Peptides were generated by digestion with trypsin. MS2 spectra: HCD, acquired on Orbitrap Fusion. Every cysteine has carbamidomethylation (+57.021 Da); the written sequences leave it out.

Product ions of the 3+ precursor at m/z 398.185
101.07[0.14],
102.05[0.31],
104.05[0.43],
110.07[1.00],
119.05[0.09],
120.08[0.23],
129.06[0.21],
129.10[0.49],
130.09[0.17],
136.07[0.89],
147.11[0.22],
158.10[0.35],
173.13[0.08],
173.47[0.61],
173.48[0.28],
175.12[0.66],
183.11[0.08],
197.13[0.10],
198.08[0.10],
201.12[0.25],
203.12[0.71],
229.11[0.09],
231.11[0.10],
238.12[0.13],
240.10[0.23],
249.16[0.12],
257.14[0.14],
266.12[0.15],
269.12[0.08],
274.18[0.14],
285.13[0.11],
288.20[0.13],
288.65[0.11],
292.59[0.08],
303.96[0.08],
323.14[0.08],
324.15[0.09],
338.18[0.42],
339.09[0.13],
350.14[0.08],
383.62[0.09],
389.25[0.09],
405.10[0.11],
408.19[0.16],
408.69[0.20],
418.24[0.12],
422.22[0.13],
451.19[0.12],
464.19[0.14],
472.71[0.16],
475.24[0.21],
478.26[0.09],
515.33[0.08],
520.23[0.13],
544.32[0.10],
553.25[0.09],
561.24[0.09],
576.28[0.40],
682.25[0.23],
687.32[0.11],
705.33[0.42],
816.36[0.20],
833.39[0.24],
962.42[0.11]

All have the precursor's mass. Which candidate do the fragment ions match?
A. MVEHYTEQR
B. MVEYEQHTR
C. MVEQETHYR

Best fit: C
In terms of matched b and y ions, the counts are 4 for A, 4 for B and 10 for C.

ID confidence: 99%
What each peak is: 101.07 = imm Q | 102.05 = imm E | 104.05 = imm M | 110.07 = imm H | 136.07 = imm Y | 175.12 = y1 | 201.12 = int VE-CO | 203.12 = a2 | 229.11 = int VE | 231.11 = b2 | 238.12 = y3^2 | 288.65 = y4^2 | 338.18 = y2 | 408.19 = y6-H2O^2 | 408.69 = y6-NH3^2 | 472.71 = y7-H2O^2 | 475.24 = y3 | 576.28 = y4 | 687.32 = y5-H2O | 705.33 = y5 | 816.36 = y6-NH3 | 833.39 = y6 | 962.42 = y7